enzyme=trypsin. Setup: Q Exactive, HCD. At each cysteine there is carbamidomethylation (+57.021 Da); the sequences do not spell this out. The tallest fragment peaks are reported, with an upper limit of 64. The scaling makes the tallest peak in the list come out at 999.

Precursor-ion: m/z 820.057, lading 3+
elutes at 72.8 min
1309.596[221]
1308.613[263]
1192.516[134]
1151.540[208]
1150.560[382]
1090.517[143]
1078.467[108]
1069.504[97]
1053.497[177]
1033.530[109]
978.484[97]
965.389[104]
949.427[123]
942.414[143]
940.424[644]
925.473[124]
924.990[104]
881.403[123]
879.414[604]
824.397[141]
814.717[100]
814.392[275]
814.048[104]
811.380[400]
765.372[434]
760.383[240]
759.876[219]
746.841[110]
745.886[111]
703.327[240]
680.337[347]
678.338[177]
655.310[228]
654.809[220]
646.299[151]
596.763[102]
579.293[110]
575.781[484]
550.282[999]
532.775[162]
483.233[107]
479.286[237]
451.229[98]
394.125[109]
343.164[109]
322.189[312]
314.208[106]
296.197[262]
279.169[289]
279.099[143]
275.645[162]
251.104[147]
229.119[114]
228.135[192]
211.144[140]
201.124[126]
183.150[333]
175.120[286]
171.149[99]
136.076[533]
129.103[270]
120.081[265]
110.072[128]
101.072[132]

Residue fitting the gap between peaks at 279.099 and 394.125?
Here the gap is 115.026, a match for aspartate (D) with its residue mass of 115.027.

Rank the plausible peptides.
YDDSEKRVVSEPIEMTQEFR
Conf.: 99%

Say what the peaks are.
  101.072 imm(Q)
  120.081 imm(F)
  136.076 imm(Y)
  175.120 y1
  183.150 internal PI-CO
  211.144 internal PI
  251.104 a2
  279.099 b2
  322.189 y2
  394.125 b3
  451.229 y3
  575.781 y9^2+
  579.293 y4
  646.299 b11-NH3^2+
  654.809 b11^2+
  655.310 b11^2+ 13C
  680.337 y5
  703.327 b12^2+
  759.876 b13^2+
  760.383 b13^2+ 13C
  811.380 y6
  814.048 parent-H2O^3+
  814.392 parent-NH3^3+
  824.397 b14^2+
  881.403 b15-NH3^2+
  924.990 y15^2+
  940.424 y7
  1053.497 y8
  1150.560 y9
  1308.613 b11

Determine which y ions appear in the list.
y1, y2, y3, y4, y5, y6, y7, y8, y9 and y15.